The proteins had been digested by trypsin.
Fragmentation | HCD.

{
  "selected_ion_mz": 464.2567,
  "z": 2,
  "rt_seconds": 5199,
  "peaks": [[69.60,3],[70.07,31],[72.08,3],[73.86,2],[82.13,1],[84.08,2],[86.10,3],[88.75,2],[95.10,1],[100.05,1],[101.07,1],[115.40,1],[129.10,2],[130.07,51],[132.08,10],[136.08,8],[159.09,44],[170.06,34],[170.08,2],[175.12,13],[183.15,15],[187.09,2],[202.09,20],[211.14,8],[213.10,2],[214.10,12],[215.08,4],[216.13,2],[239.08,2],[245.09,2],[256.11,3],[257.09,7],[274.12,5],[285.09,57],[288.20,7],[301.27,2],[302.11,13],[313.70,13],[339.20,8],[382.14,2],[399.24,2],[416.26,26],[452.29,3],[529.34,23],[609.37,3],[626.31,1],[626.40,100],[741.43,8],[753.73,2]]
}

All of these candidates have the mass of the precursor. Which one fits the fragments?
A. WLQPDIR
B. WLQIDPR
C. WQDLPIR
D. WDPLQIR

Answer: D

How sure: 0.99
Peak annotations: 626.40 (y5), 159.09 (imm(W)), 70.07 (imm(P)), 416.26 (y3), 529.34 (y4), 183.15 (internal PL-CO), 313.70 (y5++), 175.12 (y1), 302.11 (b2), 741.43 (y6), 211.14 (internal PL), 339.20 (internal PLQ), 288.20 (y2), 274.12 (a2), 86.10 (imm(L/I)), 452.29 (internal PLQI), 609.37 (y5-NH3), 399.24 (y3-NH3), 101.07 (imm(Q))